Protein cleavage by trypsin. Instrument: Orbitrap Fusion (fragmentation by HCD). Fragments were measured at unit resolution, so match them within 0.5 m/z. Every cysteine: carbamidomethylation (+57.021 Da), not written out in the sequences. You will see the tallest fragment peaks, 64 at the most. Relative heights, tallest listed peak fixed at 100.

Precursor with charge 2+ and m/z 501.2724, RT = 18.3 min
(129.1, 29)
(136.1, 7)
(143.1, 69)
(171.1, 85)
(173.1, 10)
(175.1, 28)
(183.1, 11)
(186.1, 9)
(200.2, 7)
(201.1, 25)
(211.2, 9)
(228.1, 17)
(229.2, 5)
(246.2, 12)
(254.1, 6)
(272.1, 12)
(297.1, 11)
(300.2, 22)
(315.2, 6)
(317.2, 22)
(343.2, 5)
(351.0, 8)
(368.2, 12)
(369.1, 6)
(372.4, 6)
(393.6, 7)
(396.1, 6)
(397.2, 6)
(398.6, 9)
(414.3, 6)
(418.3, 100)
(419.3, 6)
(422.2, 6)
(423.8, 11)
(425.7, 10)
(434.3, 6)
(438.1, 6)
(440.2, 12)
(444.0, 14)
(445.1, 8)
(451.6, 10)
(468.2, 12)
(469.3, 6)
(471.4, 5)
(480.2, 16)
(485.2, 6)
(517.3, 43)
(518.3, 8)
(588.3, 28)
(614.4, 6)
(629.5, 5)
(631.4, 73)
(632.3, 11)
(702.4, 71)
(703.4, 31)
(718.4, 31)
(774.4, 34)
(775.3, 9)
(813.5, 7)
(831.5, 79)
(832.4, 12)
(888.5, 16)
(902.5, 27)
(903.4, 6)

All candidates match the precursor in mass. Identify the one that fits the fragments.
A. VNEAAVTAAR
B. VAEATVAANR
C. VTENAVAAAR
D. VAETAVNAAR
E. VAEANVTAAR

The answer is E, VAEANVTAAR.

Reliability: very high, 99%
Peak annotations:
m/z 175.1: y1 +R
m/z 246.2: y2 +A
m/z 317.2: y3 +A
m/z 418.3: y4 +T
m/z 517.3: y5 +V
m/z 631.4: y6 +N
m/z 702.4: y7 +A
m/z 831.5: y8 +E
m/z 902.5: y9 +A
m/z 171.1: b2 +VA
m/z 300.2: b3 +E
m/z 485.2: b5 +AN
m/z 228.1: y2-H2O
m/z 614.4: y6-NH3
m/z 813.5: y8-H2O
m/z 468.2: b5-NH3
m/z 143.1: a2
m/z 272.1: a3
m/z 343.2: a4
m/z 419.3: y4 M+1
m/z 518.3: y5 M+1
m/z 632.3: y6 M+1
m/z 703.4: y7 M+1
m/z 832.4: y8 M+1
m/z 903.4: y9 M+1